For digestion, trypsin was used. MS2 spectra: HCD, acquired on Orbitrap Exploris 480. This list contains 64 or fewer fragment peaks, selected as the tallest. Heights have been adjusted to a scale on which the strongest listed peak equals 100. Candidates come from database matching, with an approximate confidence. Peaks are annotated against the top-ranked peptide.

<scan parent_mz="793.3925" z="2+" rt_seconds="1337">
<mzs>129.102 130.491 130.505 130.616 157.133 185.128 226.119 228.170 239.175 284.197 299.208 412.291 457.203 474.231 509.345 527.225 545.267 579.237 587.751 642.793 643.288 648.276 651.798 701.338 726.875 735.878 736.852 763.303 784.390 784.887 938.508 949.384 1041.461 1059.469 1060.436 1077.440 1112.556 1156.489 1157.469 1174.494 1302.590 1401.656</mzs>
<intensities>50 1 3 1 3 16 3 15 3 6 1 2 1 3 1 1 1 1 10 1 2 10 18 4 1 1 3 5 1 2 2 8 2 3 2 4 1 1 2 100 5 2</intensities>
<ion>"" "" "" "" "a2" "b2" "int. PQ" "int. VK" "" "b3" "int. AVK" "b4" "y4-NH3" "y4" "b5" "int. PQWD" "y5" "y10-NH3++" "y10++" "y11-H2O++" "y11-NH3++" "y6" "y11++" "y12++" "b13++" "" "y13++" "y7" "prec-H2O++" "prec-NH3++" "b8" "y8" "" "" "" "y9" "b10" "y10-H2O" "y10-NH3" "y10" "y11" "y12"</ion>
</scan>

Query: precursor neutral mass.
In daltons, 1584.770, from (m/z − 1.00728) × 2.

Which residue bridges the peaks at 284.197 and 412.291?
The gap is 128.094, which matches lysine (K), residue mass 128.095.

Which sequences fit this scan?
#1 LAVKPQWDCAPSRD | confident, 99%